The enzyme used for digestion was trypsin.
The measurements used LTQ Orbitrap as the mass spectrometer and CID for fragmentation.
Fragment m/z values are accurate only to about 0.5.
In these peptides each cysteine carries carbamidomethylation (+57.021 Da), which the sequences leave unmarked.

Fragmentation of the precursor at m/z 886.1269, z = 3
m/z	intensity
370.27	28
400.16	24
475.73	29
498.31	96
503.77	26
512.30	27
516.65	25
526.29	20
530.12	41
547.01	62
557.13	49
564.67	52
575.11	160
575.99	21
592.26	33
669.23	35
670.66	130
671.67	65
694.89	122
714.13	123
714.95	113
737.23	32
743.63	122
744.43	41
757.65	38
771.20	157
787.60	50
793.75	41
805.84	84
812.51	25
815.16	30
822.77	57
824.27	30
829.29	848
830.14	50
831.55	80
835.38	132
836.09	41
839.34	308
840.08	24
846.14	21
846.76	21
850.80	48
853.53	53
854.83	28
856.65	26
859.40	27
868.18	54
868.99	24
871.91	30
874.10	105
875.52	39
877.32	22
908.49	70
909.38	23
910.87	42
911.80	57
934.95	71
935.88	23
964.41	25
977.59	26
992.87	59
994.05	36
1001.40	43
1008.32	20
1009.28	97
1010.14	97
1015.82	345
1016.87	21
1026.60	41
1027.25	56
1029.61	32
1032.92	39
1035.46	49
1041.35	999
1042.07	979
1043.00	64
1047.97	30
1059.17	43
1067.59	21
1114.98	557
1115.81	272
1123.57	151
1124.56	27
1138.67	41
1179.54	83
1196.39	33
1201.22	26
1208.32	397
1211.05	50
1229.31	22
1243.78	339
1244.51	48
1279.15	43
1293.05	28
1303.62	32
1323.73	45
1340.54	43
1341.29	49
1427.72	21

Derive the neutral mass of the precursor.
2655.359 Da, found by subtracting 1.00728 from the m/z and multiplying the difference by 3.

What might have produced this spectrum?
VAAGEFPDVTEISPDGNTIKVNQVR
Reliability: near certain

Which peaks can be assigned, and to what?
743.63 y6
856.65 y7
1243.78 y11
670.66 y12^2+
1427.72 y13
771.20 y14^2+
835.38 y15^2+
1041.35 y19^2+
694.89 y19^3+
1114.98 y20^2+
1179.54 y21^2+
1208.32 y22^2+
805.84 y22^3+
498.31 y4-H2O
744.43 y6 iso1

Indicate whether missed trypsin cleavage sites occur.
Missed cleavages: 1; C-terminal to K20.

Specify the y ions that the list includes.
y6, y7, y11, y12, y13, y14, y15, y19, y20, y21 and y22.